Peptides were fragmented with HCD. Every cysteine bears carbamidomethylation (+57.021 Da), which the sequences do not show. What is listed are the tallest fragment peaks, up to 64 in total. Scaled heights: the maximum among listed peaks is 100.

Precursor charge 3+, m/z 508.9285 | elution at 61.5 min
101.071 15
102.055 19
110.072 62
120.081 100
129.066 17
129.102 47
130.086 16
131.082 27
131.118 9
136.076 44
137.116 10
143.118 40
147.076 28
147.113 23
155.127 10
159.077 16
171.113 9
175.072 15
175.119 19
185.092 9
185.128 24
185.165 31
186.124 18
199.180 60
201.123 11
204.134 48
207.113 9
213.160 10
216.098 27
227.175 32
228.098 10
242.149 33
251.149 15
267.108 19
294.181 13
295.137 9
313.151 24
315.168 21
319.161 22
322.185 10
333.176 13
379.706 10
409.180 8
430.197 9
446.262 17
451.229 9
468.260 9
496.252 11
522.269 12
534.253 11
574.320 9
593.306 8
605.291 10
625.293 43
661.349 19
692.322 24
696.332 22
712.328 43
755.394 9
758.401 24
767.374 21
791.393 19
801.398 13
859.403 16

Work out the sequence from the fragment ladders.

For the precursor at m/z 508.9285 in charge state 3+, the neutral mass is 1523.764 Da.

The y ladder begins at 19.018 (water plus a proton) and is read from the C-terminus:
y1 147.113: +128.095 = K
y2 204.134: +57.021 = G
y3 333.176: +129.042 = E
y4 446.262: +113.086 = L/I
y5 574.320: +128.058 = Q
y6 661.349: +87.029 = S
y7 758.401: +97.052 = P
Remaining mass between the last y ion and MH+: 766.37 = a gap, not read here

b series | from N-terminus | start H+ (1.007):
b2 175.072: +174.065 = perhaps S + S
b? 496.252: +321.180 = a gap, not read here
b? 625.293: +129.041 = E
b? 696.332: +71.039 = A
b? 767.374: +71.042 = A

Result: <174.065><321.180>EAAPSQLEGK, incomplete where a mass is shown. L stands for leucine or isoleucine, which have the same mass.

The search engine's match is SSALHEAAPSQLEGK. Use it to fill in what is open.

The gap of 174.065 is SS, calculated 174.064.
The gap of 321.180 is ALH, calculated 321.180.
The whole peptide comes to 1523.758 Da, against 1523.764 measured.

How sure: near certain
Assignments: 147.113 [y1 +K], 204.134 [y2 +G], 333.176 [y3 +E], 446.262 [y4 +L], 574.320 [y5 +Q], 661.349 [y6 +S], 758.401 [y7 +P], 379.706 [y7++], 175.072 [b2 +SS], 496.252 [b5 +ALH], 625.293 [b6 +E], 313.151 [b6++], 696.332 [b7 +A], 767.374 [b8 +A], 129.102 [y1-H2O], 130.086 [y1-NH3], 186.124 [y2-H2O], 315.168 [y3-H2O], 228.098 [b3-H2O], 147.076 [a2], 468.260 [a5], 322.185 [int. ALH], 409.180 [int. HEAA], 451.229 [int. ALHE], 101.071 [imm. Q], 102.055 [imm. E], 110.072 [imm. H]